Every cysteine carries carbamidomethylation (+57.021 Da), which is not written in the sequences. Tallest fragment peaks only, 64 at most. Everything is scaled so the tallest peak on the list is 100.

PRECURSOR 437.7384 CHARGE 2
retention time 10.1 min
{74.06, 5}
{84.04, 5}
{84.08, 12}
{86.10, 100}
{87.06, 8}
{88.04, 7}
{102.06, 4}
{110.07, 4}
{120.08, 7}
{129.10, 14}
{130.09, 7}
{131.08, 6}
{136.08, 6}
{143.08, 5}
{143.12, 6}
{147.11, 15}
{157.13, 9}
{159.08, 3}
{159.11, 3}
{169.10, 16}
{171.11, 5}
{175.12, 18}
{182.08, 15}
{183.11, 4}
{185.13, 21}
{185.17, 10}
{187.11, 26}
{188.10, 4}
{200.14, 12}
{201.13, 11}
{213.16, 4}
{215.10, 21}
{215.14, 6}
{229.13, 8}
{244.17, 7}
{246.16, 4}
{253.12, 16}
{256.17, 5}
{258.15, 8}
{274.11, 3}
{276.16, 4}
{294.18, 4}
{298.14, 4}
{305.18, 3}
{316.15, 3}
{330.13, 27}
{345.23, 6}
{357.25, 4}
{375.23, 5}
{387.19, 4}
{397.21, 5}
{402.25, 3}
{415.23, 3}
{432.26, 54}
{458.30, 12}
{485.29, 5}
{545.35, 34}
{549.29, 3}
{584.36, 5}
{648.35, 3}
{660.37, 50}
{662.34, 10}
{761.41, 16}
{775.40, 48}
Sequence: VDDISVAR
Assignment confidence: near certain, 99%
Mods: none
Precursor error: +7.6 ppm
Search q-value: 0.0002
Protein match: Golgi to ER traffic protein 4 (GET4, Q12125)
Protein positions: 90-97
Assigned peaks:
{74.06, 5} unassigned
{84.04, 5} unassigned
{84.08, 12} unassigned
{86.10, 100} imm. L/I
{87.06, 8} unassigned
{88.04, 7} imm. D
{102.06, 4} unassigned
{110.07, 4} unassigned
{120.08, 7} unassigned
{129.10, 14} unassigned
{130.09, 7} unassigned
{131.08, 6} unassigned
{136.08, 6} unassigned
{143.08, 5} unassigned
{143.12, 6} internal-VA-CO
{147.11, 15} unassigned
{157.13, 9} unassigned
{159.08, 3} unassigned
{159.11, 3} unassigned
{169.10, 16} unassigned
{171.11, 5} internal-VA
{175.12, 18} y1
{182.08, 15} unassigned
{183.11, 4} internal-IS-H2O
{185.13, 21} unassigned
{185.17, 10} unassigned
{187.11, 26} a2
{188.10, 4} unassigned
{200.14, 12} unassigned
{201.13, 11} internal-IS
{213.16, 4} unassigned
{215.10, 21} b2
{215.14, 6} unassigned
{229.13, 8} y2-NH3
{244.17, 7} unassigned
{246.16, 4} y2
{253.12, 16} unassigned
{256.17, 5} unassigned
{258.15, 8} internal-SVA
{274.11, 3} unassigned
{276.16, 4} unassigned
{294.18, 4} unassigned
{298.14, 4} internal-DIS-H2O
{305.18, 3} unassigned
{316.15, 3} internal-DIS
{330.13, 27} b3
{345.23, 6} y3
{357.25, 4} unassigned
{375.23, 5} unassigned
{387.19, 4} unassigned
{397.21, 5} unassigned
{402.25, 3} unassigned
{415.23, 3} unassigned
{432.26, 54} y4
{458.30, 12} unassigned
{485.29, 5} unassigned
{545.35, 34} y5
{549.29, 3} unassigned
{584.36, 5} unassigned
{648.35, 3} unassigned
{660.37, 50} y6
{662.34, 10} unassigned
{761.41, 16} unassigned
{775.40, 48} y7

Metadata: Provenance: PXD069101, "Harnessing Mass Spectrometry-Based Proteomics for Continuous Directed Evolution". Biological source: Saccharomyces cerevisiae. Sample conditions: method: nano C18 LC, Orbitrap Fusion DDA, label-free. Proteolysis was carried out with trypsin. The fragments were produced by HCD.